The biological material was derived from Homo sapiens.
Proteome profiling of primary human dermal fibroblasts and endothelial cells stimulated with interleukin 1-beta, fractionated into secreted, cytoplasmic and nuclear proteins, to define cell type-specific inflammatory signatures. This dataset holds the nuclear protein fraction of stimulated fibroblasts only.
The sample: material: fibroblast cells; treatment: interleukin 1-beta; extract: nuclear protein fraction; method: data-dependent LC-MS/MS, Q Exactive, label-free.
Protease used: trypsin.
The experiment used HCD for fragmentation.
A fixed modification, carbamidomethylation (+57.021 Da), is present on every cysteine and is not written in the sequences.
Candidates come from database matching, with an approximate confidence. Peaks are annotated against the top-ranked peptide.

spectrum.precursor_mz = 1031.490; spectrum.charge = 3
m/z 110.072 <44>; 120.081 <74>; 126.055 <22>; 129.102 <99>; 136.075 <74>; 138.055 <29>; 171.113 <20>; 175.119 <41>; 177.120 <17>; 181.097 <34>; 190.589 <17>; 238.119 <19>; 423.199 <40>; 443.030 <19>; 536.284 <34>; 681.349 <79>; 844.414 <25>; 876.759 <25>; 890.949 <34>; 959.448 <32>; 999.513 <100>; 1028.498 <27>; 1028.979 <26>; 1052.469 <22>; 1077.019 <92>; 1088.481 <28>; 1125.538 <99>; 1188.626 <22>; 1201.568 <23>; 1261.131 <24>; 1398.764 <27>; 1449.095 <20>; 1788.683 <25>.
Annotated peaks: 175.119: y1; 681.349: y5; 959.448: y7; 1088.481: y8; 1201.568: y9; 844.414: y14^2+; 1028.498: y18^2+; 1077.019: y19^2+; 1125.538: y20^2+; 423.199: b6-18; 536.284: b7-18; 136.075: imm. Y
Potential peptides:
#1 AGGGPTLQ[Deamidated]CPPPSSPEKAASLEYDYETIR - leaning
#2 AGGGPTLQCPPPSSPEKAASLEYDYETIR via the M+1 peak - doubtful
The 1 Da shift has two readings: isotope or deamidation.
Source protein: Membrane-bound acylglycerophosphatidylinositol O-acyltransferase MBOAT7 (MBOAT7, Q96N66) | Residues: 272-300 | Organism: Homo sapiens | Observed mass: 3091.448 Da